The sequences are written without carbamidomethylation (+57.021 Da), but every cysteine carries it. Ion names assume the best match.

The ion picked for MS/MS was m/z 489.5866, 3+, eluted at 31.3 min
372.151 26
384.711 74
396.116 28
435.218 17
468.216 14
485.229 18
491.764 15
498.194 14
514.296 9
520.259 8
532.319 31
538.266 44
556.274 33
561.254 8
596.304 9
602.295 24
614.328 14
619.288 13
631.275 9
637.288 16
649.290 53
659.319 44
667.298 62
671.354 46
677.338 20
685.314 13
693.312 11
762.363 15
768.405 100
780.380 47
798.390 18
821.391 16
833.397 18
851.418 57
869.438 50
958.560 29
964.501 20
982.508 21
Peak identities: {"667.298": "y6-H2O", "851.418": "y8-H2O", "869.438": "y8", "780.380": "y7-H2O", "532.319": "y5", "372.151": "internal NEQ", "982.508": "y9", "964.501": "y9-H2O", "677.338": "y12 2+", "485.229": "b4", "798.390": "y7", "435.218": "y8 2+", "491.764": "y9 2+", "468.216": "b4-NH3", "685.314": "y6", "514.296": "y5-H2O"}
Candidate peptides:
#1 LNEQLAIESQGLK + an aluminium ion in place of three protons (+23.958 Da) (site open) [probable]
Observed mass: 1465.738 Da

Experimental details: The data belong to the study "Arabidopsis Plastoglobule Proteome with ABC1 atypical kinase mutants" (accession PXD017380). Species: Arabidopsis thaliana. Sample conditions: strain: Col-0; time: 2.5 weeks growth; medium: soil, 16 hour photoperiod. The enzyme used for digestion was trypsin. Acquisition instrument: Q Exactive.